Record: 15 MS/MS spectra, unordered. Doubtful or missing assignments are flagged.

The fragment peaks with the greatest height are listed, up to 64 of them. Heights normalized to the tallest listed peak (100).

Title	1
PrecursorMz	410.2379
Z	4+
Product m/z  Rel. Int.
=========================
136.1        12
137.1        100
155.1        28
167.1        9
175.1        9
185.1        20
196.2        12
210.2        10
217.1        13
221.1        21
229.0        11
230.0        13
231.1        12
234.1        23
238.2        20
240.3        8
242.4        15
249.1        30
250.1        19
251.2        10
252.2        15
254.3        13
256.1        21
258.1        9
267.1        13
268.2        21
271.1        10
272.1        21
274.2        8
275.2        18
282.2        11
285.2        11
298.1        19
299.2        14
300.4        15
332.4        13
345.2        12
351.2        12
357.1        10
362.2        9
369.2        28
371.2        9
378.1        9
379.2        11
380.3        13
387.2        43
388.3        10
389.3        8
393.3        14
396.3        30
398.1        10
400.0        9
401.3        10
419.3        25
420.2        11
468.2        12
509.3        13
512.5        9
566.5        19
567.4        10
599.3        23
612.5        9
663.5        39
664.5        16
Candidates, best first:
#1 K[+8.0142]HHNAENK[+8.0142]PGLQIK[+8.0142] [99%]
Formula: C52[13C]18H116N18[15N]6O20; Error: +0.1 ppm; Intensity explained: 28%; Cleavages seen: 7 of 13; Order not fixed by the main ion series: K1-H2, H3-K8
Identified fragments:
137.1 y1-H2O
155.1 y1
256.1 b2-H2O
268.2 y2
274.2 b2
396.3 y3
509.3 y4
566.5 y5
663.5 y6
664.5 y6 iso1

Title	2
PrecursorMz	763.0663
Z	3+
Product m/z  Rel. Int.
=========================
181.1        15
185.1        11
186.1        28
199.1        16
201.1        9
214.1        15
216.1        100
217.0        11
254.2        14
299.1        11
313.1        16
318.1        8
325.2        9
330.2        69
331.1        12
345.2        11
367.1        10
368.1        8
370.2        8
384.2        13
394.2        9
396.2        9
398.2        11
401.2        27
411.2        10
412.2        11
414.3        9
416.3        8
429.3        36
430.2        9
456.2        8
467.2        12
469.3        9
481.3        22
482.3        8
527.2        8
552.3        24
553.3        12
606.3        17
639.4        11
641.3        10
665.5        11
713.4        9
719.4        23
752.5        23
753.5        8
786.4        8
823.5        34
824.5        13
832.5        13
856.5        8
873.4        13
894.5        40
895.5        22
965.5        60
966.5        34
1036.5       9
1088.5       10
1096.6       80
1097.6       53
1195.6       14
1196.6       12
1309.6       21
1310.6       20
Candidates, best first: no reliable match

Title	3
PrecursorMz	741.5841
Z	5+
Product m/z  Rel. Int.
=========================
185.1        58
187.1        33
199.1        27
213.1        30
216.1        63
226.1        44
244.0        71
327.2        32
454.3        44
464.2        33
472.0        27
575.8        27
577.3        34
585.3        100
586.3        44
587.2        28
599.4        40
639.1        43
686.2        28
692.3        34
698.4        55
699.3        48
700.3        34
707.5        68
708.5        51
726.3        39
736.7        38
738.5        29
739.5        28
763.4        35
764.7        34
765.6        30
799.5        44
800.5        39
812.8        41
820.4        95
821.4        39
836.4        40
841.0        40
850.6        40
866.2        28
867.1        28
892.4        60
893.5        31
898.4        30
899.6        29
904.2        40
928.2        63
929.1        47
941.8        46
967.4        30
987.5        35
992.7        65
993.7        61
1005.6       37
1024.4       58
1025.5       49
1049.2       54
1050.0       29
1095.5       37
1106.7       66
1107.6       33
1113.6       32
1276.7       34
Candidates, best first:
#1 NETLDATHLAEFHQIEGVVADHGLTLGHLMGVLR[+10.0083] [99%]
Formula: C156[13C]6H257N43[15N]4O50S; Error: +0.7 ppm; Intensity explained: 40%; Cleavages seen: 15 of 33; Order not fixed by the main ion series: N1-E2, T3-H13, G17-A20, D21-H22, G23-L24, G27-H28, V32-L33
Identified fragments:
185.1 y1
199.1 y3 2+
216.1 a2
226.1 b2-H2O
244.0 b2
454.3 y4
585.3 y5
586.3 y5 iso1
698.4 y6
726.3 b20 3+
867.1 b24 3+
892.4 y8
893.5 y8 iso1
928.2 y18 2+
987.5 y27 3+ or y9-H2O
992.7 y19 2+
1005.6 y9
1049.2 y20 2+
1106.7 y10
1107.6 y10 iso1
1113.6 y21 2+
1276.7 y12

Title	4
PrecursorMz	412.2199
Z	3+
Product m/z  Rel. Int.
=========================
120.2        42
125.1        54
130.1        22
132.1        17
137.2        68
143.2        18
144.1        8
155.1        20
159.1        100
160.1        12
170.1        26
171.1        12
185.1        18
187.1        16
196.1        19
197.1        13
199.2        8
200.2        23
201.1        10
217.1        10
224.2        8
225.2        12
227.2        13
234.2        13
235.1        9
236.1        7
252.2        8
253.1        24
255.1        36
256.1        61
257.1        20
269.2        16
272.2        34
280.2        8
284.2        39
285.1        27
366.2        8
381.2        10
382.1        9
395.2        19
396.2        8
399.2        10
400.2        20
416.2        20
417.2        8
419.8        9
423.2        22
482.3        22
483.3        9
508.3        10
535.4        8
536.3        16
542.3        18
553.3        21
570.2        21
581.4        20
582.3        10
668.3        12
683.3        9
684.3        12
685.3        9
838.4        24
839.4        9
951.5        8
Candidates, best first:
#1 PWLGLDHFNK[+8.0142] [99%]
Formula: C53[13C]6H83N13[15N]2O14; Error: -0.6 ppm; Intensity explained: 41%; Cleavages seen: 7 of 9; Order not fixed by the main ion series: P1-W2, G4-L5
Identified fragments:
120.2 Imm-F
137.2 y1-H2O
155.1 y1
159.1 Imm-W
199.2 b3 2+
252.2 y2-NH3
256.1 a2
269.2 y2
280.2 y7 3+
284.2 b2 or b5 2+
399.2 y3-NH3
416.2 y3
417.2 y3 iso1
419.8 y7 2+
536.3 y4-NH3
553.3 y4
668.3 y5
838.4 y7
839.4 y7 iso1
951.5 y8

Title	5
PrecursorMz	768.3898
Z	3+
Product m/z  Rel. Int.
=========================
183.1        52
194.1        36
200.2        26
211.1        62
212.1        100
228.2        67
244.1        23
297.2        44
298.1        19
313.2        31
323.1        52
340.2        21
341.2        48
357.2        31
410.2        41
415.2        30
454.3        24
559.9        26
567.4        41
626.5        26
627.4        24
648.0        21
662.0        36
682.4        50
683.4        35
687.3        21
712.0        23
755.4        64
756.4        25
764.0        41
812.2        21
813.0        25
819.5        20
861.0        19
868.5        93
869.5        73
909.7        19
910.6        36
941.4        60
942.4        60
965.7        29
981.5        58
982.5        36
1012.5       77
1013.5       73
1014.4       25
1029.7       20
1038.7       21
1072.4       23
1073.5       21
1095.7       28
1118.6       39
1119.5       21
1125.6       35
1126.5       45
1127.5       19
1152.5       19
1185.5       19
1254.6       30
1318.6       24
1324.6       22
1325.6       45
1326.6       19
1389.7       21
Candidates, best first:
#1 LNEQYEHASIHLWDLLEGK[+8.0142] [99%]
Formula: C98[13C]6H155N25[15N]2O32; Error: +0.1 ppm; Intensity explained: 44%; Cleavages seen: 15 of 18; Order not fixed by the main ion series: Q4-E6, G18-K19
Identified fragments:
194.1 y2-H2O
200.2 a2
211.1 b2-NH3
212.1 y2
228.2 b2
340.2 b3-NH3
341.2 y3
357.2 b3
454.3 y4
559.9 y9 2+
567.4 y5
662.0 b11 2+
682.4 y6
764.0 y13 2+
819.5 y14-H2O 2+
868.5 y7
981.5 y8
982.5 y8 iso1
1029.7 y17-H2O 2+
1038.7 y17 2+
1072.4 b9
1095.7 y18 2+
1118.6 y9
1119.5 y9 iso1
1185.5 b10
1318.6 y11
1389.7 y12

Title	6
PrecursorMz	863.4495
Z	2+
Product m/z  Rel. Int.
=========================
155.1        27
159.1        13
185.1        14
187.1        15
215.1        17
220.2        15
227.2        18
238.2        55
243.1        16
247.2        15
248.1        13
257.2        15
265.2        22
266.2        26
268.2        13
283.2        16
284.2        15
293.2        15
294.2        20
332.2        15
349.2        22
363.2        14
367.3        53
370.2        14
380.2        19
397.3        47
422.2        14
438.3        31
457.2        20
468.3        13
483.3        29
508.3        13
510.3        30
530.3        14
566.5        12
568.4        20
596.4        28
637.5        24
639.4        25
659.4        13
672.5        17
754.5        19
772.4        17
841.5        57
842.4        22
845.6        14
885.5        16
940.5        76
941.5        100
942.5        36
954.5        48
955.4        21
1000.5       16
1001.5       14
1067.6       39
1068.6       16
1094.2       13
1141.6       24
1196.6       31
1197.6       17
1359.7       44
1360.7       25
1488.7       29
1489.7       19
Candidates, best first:
#1 TK[+8.0142]EYELLSDELNQK[+8.0142] [99%]
Formula: C62[13C]12H120N14[15N]4O28; Error: +2.4 ppm; Intensity explained: 50%; Cleavages seen: 11 of 13; Order not fixed by the main ion series: T1-K2, S8-D9
Identified fragments:
155.1 y1
220.2 b2-H2O
238.2 b2
265.2 y2-H2O
266.2 y2-NH3
283.2 y2
349.2 b3-H2O
367.3 b3
380.2 y3-NH3
397.3 y3
510.3 y4
530.3 b4
639.4 y5
659.4 b5
754.5 y6 or b6-H2O
772.4 b6
841.5 y7
842.4 y7 iso1
885.5 b7
954.5 y8
1067.6 y9
1068.6 y9 iso1
1196.6 y10
1197.6 y10 iso1
1359.7 y11
1360.7 y11 iso1
1488.7 y12
1489.7 y12 iso1

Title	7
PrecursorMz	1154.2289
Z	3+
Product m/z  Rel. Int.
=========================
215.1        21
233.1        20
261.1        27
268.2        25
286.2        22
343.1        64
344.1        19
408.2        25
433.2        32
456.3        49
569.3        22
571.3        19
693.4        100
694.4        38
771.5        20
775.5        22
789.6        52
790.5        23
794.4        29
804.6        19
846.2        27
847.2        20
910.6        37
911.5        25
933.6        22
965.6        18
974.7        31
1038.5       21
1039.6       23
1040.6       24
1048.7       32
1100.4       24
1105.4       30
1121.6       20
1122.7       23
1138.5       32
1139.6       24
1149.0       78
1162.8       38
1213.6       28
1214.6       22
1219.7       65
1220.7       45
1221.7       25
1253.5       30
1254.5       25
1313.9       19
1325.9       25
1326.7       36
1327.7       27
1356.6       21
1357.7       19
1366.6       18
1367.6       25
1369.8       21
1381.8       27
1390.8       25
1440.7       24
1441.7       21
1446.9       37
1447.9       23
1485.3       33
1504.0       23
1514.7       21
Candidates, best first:
#1 K[+8.0142]ASFEEASNQLINHIEQFLDTNETPYFMK[+8.0142] [99%]
Formula: C142[13C]12H230N34[15N]4O50S; Error: +0.6 ppm; Intensity explained: 44%; Cleavages seen: 17 of 28; Order not fixed by the main ion series: K1-E5, E6-A7, S8-Q10, T21-E23, P25-Y26, M28-K29
Identified fragments:
268.2 y2-H2O
286.2 y2
433.2 y3
571.3 b5
693.4 y5
694.4 y5 iso1
771.5 b7
789.6 b14 2+
794.4 y6
846.2 b15 2+
910.6 b16 2+
933.6 y15-H2O 2+
965.6 b17-H2O 2+
974.7 b17 2+
1100.4 b10
1121.6 y9-NH3
1138.5 y9
1139.6 y9 iso1
1213.6 b11
1214.6 b11 iso1
1253.5 y10
1254.5 y10 iso1
1326.7 b12
1327.7 b12 iso1
1366.6 y11
1440.7 b13
1441.7 b13 iso1
1514.7 b26 2+

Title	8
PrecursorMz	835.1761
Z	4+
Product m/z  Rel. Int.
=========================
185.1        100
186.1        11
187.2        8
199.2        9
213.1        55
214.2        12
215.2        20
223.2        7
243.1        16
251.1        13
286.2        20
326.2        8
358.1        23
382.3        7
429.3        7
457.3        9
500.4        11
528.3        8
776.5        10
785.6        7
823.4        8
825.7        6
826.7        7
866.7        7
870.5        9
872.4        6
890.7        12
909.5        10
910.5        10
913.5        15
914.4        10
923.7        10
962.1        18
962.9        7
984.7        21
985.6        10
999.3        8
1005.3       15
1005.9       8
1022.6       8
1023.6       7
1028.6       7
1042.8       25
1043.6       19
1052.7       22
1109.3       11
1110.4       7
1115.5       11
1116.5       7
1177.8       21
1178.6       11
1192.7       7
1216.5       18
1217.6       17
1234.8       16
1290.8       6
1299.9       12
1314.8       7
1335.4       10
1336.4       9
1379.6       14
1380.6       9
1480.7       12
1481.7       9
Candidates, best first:
#1 VILEDVAMLHIK[+8.0142]PDQFTYTSDHFETIMK[+8.0142] [99%]
Formula: C139[13C]12H233N31[15N]4O45S2; Error: +0.2 ppm; Intensity explained: 65%; Cleavages seen: 21 of 27; Order not fixed by the main ion series: V1-I2, P13-D14, Q15-F16, F23-E24, T25-I26, M27-K28
Identified fragments:
185.1 a2
213.1 b2
286.2 y2
326.2 b3
382.3 y3-NH3
457.3 y7 2+
500.4 y4
528.3 b14 3+
776.5 y6
785.6 y19 3+
823.4 y20 3+
890.7 y22 3+
913.5 y7
914.4 y7 iso1
923.7 y23 3+
962.1 y24 3+
984.7 y16 2+
1028.6 y8
1042.8 y26 3+
1052.7 y17 2+ or b18-H2O 2+
1109.3 y18 2+
1115.5 y9
1116.5 y9 iso1
1177.8 y19 2+
1216.5 y10
1217.6 y10 iso1
1234.8 b11
1290.8 y21-H2O 2+
1299.9 y21 2+
1335.4 y22 2+
1379.6 y11
1380.6 y11 iso1
1480.7 y12
1481.7 y12 iso1

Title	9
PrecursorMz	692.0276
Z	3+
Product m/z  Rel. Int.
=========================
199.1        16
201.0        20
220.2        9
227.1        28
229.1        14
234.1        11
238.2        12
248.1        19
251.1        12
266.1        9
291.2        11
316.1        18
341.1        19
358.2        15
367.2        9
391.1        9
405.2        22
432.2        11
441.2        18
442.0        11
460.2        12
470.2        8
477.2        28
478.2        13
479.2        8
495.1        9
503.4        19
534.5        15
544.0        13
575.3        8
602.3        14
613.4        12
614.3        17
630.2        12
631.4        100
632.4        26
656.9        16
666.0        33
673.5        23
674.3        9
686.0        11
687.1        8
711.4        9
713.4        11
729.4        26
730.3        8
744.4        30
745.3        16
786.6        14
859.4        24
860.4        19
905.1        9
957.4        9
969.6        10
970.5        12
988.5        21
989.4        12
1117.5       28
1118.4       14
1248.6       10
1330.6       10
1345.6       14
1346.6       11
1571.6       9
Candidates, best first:
#1 K[+8.0142]ETK[+8.0142]PEPMEEDLPENK[+8.0142]K[+8.0142] [99%]
Formula: C63[13C]24H144N14[15N]8O32S; Error: +0.2 ppm; Intensity explained: 65%; Cleavages seen: 13 of 16; Order not fixed by the main ion series: P5-E6, P13-E14
Identified fragments:
238.2 a2
248.1 b2-H2O
266.1 b2
291.2 y2
316.1 y5 2+
367.2 b3
405.2 y3
470.2 b8-H2O 2+
503.4 b4
544.0 b9 2+
614.3 y5-NH3
631.4 y5
632.4 y5 iso1
656.9 b11-H2O 2+
666.0 b11 2+
673.5 y11 2+
686.0 precursor-H2O 3+
711.4 b6-H2O
713.4 b12-H2O 2+
729.4 b6
730.3 b6 iso1
744.4 y6
745.3 y6 iso1
786.6 y13 2+
859.4 y7
905.1 y15 2+
957.4 b8
969.6 y16 2+
970.5 y8-H2O
988.5 y8
989.4 y8 iso1
1117.5 y9
1118.4 y9 iso1
1248.6 y10
1330.6 b11
1345.6 y11
1346.6 y11 iso1
1571.6 y13

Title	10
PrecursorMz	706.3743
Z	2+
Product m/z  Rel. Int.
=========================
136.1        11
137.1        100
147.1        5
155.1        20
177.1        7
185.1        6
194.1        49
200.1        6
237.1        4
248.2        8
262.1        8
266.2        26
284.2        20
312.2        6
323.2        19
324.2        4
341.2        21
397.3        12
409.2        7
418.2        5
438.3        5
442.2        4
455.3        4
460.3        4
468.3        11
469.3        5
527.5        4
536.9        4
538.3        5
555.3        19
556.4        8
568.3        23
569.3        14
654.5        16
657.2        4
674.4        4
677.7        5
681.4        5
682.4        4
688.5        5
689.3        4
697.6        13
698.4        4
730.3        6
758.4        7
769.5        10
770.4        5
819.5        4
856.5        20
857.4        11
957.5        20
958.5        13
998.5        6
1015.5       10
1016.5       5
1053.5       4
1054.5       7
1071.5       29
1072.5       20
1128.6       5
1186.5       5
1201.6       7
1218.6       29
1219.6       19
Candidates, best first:
#1 GK[+8.0142]FNTSDVSAIEK[+8.0142] [99%]
Formula: C48[13C]12H98N12[15N]4O22; Error: +1.1 ppm; Intensity explained: 75%; Cleavages seen: 11 of 12; Order not fixed by the main ion series: G1-K2
Identified fragments:
137.1 y1-H2O
155.1 y1
177.1 b2-NH3
194.1 b2
266.2 y2-H2O
284.2 y2
323.2 b3-H2O
341.2 b3
397.3 y3
438.3 b4-NH3
455.3 b4
468.3 y4
469.3 y4 iso1
555.3 y5
654.5 y6
697.6 precursor-H2O 2+
730.3 a7
758.4 b7
769.5 y7
770.4 y7 iso1
856.5 y8
957.5 y9
958.5 y9 iso1
998.5 b10-NH3
1015.5 b10
1016.5 b10 iso1
1053.5 y10-H2O
1054.5 y10-NH3
1071.5 y10
1072.5 y10 iso1
1128.6 b11
1201.6 y11-NH3
1218.6 y11
1219.6 y11 iso1

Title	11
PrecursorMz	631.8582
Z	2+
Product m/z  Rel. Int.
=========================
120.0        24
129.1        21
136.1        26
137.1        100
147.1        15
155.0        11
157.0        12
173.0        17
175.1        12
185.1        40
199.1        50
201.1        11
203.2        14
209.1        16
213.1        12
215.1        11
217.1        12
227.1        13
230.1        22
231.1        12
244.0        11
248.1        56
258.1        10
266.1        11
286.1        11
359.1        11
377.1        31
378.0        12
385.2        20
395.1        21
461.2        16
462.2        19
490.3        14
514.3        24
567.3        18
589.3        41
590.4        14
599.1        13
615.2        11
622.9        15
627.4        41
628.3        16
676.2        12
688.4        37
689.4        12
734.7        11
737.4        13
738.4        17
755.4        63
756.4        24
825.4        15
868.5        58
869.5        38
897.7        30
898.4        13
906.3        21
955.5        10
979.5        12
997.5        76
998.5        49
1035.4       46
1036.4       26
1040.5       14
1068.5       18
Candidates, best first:
#1 EK[+8.0142]EIQLESLR[+10.0083] [99%]
Formula: C41[13C]12H93N9[15N]6O19; Error: +1.7 ppm; Intensity explained: 44%; Cleavages seen: 8 of 9; Order not fixed by the main ion series: S8-L9
Identified fragments:
185.1 y1
248.1 b2-H2O
266.1 b2
377.1 b3-H2O
385.2 y3
395.1 b3
490.3 b4-H2O or y8-H2O 2+
514.3 y4
567.3 y9 2+
622.9 precursor-H2O 2+
627.4 y5
628.3 y5 iso1
737.4 y6-H2O
738.4 y6-NH3
755.4 y6
756.4 y6 iso1
868.5 y7
869.5 y7 iso1
979.5 y8-H2O
997.5 y8
998.5 y8 iso1

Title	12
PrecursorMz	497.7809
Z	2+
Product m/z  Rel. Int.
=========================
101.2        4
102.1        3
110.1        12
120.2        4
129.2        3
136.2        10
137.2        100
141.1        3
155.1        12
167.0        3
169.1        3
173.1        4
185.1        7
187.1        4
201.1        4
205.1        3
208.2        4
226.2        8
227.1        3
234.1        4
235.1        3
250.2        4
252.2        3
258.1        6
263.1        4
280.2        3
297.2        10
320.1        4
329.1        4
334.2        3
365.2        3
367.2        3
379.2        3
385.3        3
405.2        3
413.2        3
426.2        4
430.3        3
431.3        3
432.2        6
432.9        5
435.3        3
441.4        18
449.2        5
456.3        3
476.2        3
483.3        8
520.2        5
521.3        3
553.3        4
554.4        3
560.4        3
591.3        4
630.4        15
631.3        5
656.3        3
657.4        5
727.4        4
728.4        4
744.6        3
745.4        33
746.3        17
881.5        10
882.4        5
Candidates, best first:
#1 IK[+8.0142]DFGEAAK[+8.0142] [99%]
Formula: C32[13C]12H71N7[15N]4O14; Error: +0.7 ppm; Intensity explained: 60%; Cleavages seen: 8 of 8; Order not fixed by the main ion series: none
Identified fragments:
120.2 Imm-F
137.2 y1-H2O
155.1 y1
208.2 y2-H2O
226.2 y2
250.2 b2
280.2 y3-NH3
297.2 y3
365.2 b3
426.2 y4
441.4 y8 2+
483.3 y5
630.4 y6
631.3 y6 iso1
727.4 y7-H2O
745.4 y7
746.3 y7 iso1
881.5 y8
882.4 y8 iso1

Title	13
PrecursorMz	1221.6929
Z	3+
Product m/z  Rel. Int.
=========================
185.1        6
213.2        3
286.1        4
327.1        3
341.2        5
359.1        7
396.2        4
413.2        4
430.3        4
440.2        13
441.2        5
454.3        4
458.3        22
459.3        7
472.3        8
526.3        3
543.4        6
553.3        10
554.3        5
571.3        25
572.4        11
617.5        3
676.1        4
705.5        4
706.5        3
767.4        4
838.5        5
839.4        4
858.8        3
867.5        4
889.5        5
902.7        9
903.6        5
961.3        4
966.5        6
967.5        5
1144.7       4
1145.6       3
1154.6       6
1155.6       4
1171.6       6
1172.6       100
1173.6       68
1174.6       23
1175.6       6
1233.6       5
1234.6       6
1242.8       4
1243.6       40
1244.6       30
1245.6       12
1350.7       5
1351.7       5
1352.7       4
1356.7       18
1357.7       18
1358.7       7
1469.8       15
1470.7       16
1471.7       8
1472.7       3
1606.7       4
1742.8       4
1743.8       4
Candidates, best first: not identified

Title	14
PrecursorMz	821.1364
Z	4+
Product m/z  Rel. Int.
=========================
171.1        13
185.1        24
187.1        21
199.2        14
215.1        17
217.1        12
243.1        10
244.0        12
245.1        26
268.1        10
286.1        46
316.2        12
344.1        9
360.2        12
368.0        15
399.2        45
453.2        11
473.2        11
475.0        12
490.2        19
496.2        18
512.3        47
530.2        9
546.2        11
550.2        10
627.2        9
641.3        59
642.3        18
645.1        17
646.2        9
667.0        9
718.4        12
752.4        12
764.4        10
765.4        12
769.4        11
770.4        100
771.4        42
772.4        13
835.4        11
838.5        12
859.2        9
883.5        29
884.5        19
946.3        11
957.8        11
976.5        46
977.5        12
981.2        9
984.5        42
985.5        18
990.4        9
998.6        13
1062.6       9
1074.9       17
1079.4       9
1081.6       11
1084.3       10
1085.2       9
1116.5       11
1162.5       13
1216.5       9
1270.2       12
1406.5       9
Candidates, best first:
#1 VADEDDVDNEEAALLHEEATMTIEELLTR[+10.0083] [99%]
Formula: C130[13C]6H219N31[15N]4O56S; Error: -0.1 ppm; Intensity explained: 54%; Cleavages seen: 14 of 28; Order not fixed by the main ion series: V1-A2, D3-D5, V7-D8, N9-A12, A13-A19, T20-M21
Identified fragments:
171.1 b2
185.1 y1
268.1 b3-H2O or y2-H2O
286.1 y2
399.2 y3
512.3 y4
530.2 b5
627.2 b6-H2O
641.3 y5
642.3 y5 iso1
645.1 b6
646.2 b6 iso1
752.4 y6-H2O
770.4 y6
771.4 y6 iso1
859.2 b8
883.5 y7
884.5 y7 iso1
984.5 y8
985.5 y8 iso1
990.4 y17 2+
1074.9 b20-H2O 2+
1084.3 b10-H2O or b20 2+
1216.5 y10

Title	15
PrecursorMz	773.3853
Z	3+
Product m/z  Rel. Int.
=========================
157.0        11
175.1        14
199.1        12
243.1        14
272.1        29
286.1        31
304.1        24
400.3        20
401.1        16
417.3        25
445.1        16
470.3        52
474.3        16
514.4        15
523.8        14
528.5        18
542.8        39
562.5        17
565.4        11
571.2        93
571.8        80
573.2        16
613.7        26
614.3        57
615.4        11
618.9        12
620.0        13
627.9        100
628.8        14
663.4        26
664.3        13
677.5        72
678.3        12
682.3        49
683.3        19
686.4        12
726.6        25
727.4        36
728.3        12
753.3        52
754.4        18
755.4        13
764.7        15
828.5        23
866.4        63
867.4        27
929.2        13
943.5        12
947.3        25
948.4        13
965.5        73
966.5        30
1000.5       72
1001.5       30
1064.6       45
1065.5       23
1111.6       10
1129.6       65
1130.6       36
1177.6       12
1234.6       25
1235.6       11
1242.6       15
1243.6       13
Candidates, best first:
#1 SGYHQSASEHGLVVIAPDTSPR[+10.0083] [99%]
Formula: C93[13C]6H154N26[15N]4O34; Error: +0.6 ppm; Intensity explained: 48%; Cleavages seen: 11 of 21; Order not fixed by the main ion series: S1-H4, S6-E9, P17-D18, T19-R22
Identified fragments:
445.1 b4
470.3 y4
474.3 b9 2+
542.8 b10 2+
571.2 b11 2+
573.2 b5
627.9 b12 2+
677.5 b13 2+
682.3 y6
683.3 y6 iso1
686.4 y13 2+
753.3 y7
754.4 y7 iso1
866.4 y8
947.3 b9
948.4 b9 iso1
965.5 y9
966.5 y9 iso1
1064.6 y10
1065.5 y10 iso1
1177.6 y11
1234.6 y12
1235.6 y12 iso1

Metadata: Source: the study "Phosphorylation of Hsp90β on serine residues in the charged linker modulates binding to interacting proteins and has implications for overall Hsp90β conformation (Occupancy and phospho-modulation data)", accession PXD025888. Material from Homo sapiens was analysed. The peptides were measured on Orbitrap Fusion. Expect fragment mass errors of up to 0.5 m/z.